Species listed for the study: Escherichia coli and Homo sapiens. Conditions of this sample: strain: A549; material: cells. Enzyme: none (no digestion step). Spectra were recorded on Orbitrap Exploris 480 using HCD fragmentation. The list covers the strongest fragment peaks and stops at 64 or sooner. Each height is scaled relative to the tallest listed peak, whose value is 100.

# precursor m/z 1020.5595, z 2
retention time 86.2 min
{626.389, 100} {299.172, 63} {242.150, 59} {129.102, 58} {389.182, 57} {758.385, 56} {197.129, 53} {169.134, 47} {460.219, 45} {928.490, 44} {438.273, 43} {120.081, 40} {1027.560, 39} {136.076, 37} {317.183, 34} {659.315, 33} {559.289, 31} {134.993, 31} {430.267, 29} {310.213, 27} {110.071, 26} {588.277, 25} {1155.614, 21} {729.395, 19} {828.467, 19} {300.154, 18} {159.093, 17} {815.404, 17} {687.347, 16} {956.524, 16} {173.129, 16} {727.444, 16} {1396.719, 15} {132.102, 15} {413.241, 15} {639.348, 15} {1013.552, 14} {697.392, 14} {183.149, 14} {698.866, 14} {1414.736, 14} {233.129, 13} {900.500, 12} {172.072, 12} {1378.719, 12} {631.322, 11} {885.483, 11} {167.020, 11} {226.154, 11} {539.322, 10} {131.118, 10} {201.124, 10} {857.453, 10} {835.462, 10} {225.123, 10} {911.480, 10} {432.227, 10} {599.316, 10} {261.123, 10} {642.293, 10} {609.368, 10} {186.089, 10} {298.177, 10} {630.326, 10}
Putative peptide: AGAPYQAVGLVQGTTPVLQGL - very high
Modified residues: none
Intensity explained: 68%
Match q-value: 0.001
Protein: D-3-phosphoglycerate dehydrogenase (PHGDH, O43175)
Taxon: Homo sapiens
Observed mass: 2039.104 Da
Peak assignments:
132.102 y1
136.076 immonium Y
169.134 internal-PV-CO
186.089 internal-QG
197.129 internal-PV
233.129 internal-PY-CO
242.150 internal-LQ
261.123 internal-PY
298.177 internal-TPV
299.172 y3-H2O
300.154 y3-NH3
310.213 internal-PVL
317.183 y3
389.182 internal-PYQ
413.241 y4-NH3
430.267 y4
432.227 a5
438.273 internal-PVLQ
460.219 b5
559.289 internal-PYQAV
588.277 b6
609.368 y6-NH3
626.389 y6
631.322 a7
642.293 b7-NH3
659.315 b7
758.385 b8
815.404 b9
900.500 a10
928.490 b10
1027.560 b11
1155.614 b12
1396.719 b15-H2O
1414.736 b15